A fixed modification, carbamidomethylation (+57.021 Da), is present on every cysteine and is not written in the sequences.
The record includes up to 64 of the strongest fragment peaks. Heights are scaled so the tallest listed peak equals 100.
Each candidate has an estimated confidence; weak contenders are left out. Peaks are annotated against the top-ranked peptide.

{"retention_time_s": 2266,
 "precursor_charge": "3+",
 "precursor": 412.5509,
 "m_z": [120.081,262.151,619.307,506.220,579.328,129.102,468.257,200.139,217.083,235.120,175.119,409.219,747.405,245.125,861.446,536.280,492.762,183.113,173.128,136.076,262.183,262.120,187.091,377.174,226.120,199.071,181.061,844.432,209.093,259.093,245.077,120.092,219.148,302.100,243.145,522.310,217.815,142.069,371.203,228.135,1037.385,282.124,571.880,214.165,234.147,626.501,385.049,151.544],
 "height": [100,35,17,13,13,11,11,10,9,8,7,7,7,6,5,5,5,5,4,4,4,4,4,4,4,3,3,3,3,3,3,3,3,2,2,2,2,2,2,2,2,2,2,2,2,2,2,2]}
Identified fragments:
- Imm-F, 120.081
- y1, 175.119
- internal NL-CO, 200.139
- internal ED-CO, 217.083
- internal NL, 228.135
- internal NK, 243.145
- internal ED, 245.077
- y2-NH3, 245.125
- b2, 262.120
- y2, 262.151
- y3, 377.174
- y4, 506.220
- y9-NH3++, 536.280
- y5, 619.307
- y6, 747.405
- y7, 861.446
Top hit: FNLNKLEDSR (confidence 99%)
PTMs: none
Calculated mass: 1234.6306 Da
Error: +0.2 ppm
Protein: Cytoplasmic aconitate hydratase (ACO1, P21399)
Neutral mass: 1234.631 Da
Termini: one end was not made by the enzyme
Residues whose order the peaks leave open: F1-N2

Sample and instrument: Organism of origin: Homo sapiens. Sample details: material: urine; method: Orbitrap Exploris 480, FAIMS 3 compensation voltages, 180 min gradient. The enzyme used for digestion was trypsin. Fragmentation technique: HCD.